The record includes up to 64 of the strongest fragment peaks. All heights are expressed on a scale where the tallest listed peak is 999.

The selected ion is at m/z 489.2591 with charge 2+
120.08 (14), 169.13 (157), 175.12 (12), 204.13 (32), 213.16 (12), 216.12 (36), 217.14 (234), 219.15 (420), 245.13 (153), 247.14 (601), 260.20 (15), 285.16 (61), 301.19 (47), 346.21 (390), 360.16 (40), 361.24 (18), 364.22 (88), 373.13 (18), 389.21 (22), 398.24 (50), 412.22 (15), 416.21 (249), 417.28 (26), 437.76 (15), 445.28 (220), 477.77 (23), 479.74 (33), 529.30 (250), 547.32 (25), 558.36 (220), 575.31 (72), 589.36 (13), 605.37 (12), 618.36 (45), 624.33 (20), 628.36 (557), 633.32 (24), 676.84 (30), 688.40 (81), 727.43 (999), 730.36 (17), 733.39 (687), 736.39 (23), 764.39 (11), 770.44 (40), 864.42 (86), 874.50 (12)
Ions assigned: 361.24 -> y(3), 547.32 -> y(4), 618.36 -> y(5), 733.39 -> y(6), 864.42 -> y(7), 245.13 -> b(2), 360.16 -> b(3), 730.36 -> b(6), 217.14 -> a(2)
ID: IMDAWITK
Confidence: 99%
Alternatives: nothing close
Precursor mass error: -1.6 ppm | Share of listed intensity explained: 21% | Bonds covered: 6 of 7 | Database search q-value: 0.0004 | Observed mass: 976.504 Da | Stretches of unproven order: T7-K8

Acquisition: Protein digestion was performed with trypsin. Recorded with CID fragmentation (instrument: LTQ Orbitrap Velos).